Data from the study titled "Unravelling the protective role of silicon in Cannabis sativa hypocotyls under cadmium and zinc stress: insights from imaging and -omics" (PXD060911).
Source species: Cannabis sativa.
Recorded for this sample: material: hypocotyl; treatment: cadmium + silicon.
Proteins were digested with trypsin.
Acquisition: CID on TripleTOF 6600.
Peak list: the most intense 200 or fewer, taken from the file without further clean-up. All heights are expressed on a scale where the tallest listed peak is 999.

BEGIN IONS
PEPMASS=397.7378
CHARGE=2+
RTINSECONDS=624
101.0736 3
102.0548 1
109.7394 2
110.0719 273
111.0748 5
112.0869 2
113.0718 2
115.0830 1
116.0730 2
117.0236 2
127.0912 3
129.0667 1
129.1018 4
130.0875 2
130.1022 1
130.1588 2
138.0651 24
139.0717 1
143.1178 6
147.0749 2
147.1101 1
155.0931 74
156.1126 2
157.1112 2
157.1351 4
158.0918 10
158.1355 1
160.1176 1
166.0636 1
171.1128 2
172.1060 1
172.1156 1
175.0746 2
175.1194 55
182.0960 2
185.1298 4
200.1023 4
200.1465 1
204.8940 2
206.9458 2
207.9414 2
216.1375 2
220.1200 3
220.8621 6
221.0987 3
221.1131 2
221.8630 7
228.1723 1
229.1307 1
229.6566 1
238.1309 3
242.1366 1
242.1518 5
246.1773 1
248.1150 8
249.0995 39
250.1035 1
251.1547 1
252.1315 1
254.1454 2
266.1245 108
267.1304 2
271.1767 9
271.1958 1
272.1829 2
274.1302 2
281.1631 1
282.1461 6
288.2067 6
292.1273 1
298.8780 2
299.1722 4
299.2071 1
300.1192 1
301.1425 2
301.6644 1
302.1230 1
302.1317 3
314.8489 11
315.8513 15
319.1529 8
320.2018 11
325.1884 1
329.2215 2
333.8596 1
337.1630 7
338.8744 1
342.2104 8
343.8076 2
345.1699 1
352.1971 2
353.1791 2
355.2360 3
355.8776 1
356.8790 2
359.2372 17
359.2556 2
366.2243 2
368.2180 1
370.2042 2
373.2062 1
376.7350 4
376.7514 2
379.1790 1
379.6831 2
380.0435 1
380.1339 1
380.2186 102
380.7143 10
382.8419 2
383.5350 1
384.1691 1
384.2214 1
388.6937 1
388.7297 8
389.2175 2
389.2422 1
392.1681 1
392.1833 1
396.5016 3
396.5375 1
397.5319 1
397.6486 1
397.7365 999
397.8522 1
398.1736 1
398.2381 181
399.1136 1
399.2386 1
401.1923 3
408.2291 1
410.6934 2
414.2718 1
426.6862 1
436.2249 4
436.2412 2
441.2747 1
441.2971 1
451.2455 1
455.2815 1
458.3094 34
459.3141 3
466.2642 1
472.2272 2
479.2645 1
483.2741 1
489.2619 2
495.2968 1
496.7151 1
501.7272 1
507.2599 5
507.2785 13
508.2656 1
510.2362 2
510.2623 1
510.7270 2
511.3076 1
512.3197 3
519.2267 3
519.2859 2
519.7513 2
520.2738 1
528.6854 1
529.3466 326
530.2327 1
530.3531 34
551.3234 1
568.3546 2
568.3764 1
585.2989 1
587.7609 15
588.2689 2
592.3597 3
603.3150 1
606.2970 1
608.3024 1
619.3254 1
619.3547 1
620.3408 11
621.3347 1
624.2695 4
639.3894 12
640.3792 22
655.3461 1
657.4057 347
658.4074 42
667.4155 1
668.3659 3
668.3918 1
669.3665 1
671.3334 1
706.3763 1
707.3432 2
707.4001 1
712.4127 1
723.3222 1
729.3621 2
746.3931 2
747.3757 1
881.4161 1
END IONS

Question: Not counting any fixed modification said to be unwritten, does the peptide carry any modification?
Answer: None to report.

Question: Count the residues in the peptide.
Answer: A total of 7 residues.

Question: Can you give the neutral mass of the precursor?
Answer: Using (m/z − 1.00728) × 2, the mass is 793.461 Da.

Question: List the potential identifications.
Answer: HQAVALR - 99%

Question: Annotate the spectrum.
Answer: imm H (110.0719), imm H M+1 (111.0748), imm R-NH3 (112.0869), int. AV-CO (143.1178), int. AL-CO (157.1351), y1-NH3 (158.0918), int. AV (171.1128), y1 (175.1194), int. AL (185.1298), int. QA (200.1023), y4^2 (229.6566), a2 (238.1309), int. AVA (242.1518), b2-H2O (248.1150), b2-NH3 (249.0995), b2-NH3 M+1 (250.1035), b2 (266.1245), b2 M+1 (267.1304), y2-NH3 (271.1767), y2-NH3 M+1 (272.1829), y2 (288.2067), int. QAV (299.1722), b3-H2O (319.1529), b3 (337.1630), y3-NH3 (342.2104), int. AVAL (355.2360), y3 (359.2372), p-H2O^2 (388.7297), p-NH3^2 (389.2175), p^2 (397.7365), p^2 M+1 (398.2381), b4 (436.2249), y4-NH3 (441.2747), y4 (458.3094), y4 M+1 (459.3141), b5-H2O (489.2619), b5 (507.2599), b5 M+1 (508.2656), y5-NH3 (512.3197), y5 (529.3466), y5 M+1 (530.3531), a6 (592.3597), b6-NH3 (603.3150), b6 (620.3408), y6-NH3 (640.3792), y6 (657.4057), y6 M+1 (658.4074)